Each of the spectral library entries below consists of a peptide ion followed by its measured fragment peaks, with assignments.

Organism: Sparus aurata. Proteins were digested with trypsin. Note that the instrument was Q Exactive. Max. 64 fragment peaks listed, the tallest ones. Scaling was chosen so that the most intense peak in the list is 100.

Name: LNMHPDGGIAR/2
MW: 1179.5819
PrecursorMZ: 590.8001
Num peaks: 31
84.04 15
84.08 27
86.10 29 immonium L/I
86.13 10
87.36 12
102.06 13
108.44 11
109.18 12
110.07 67 immonium H
110.56 11
115.13 11
129.10 14
132.88 13
133.04 13
147.10 12
160.62 11
175.12 28 y_1
196.56 15
211.23 15
228.13 30 b_2
229.13 14 y_2-NH3
244.67 11
269.11 11 int. MH
319.39 13
347.19 14
442.25 15
473.28 43 y_5
521.69 12
588.31 21 y_6
685.36 100 y_7
767.35 14
Estimated confidence: 98%